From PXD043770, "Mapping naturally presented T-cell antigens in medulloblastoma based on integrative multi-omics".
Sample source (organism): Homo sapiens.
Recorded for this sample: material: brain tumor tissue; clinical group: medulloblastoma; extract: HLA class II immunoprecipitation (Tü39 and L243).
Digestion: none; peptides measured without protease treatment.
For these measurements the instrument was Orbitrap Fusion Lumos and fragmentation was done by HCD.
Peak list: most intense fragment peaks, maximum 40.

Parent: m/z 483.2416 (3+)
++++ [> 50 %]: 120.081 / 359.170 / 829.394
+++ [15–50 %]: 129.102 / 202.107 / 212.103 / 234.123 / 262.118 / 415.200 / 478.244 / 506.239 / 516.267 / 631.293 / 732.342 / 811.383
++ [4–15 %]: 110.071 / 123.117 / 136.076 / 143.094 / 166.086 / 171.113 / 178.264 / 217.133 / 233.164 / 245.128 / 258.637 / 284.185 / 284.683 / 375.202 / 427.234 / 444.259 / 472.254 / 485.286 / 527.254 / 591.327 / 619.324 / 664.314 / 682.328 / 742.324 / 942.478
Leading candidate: FPNFIPTDGRHF
ID confidence: 99%
Alternative assignments: none
Formula: C69H94N18O17
Mass error: -1.0 ppm
Matched intensity: 79%
Bonds covered: 8 of 11
Protein's organism: Homo sapiens
Stretches of unproven order: F1-P2, G9-H11
Matched peaks:
829.394 → y7
120.081 → imm. F
359.170 → b3
212.103 → int. PN
415.200 → y7^2
631.293 → y5
516.267 → y4
732.342 → y6
234.123 → int. NF-28
262.118 → int. NF
811.383 → y7-18
506.239 → b4
478.244 → a4
472.254 → int. PNFI
258.637 → y4^2
375.202 → int. NFI
217.133 → a2
619.324 → b5
664.314 → int. PTDGRH
110.071 → imm. H
591.327 → a5
942.478 → y8
527.254 → int. PTDGR
166.086 → y1
245.128 → b2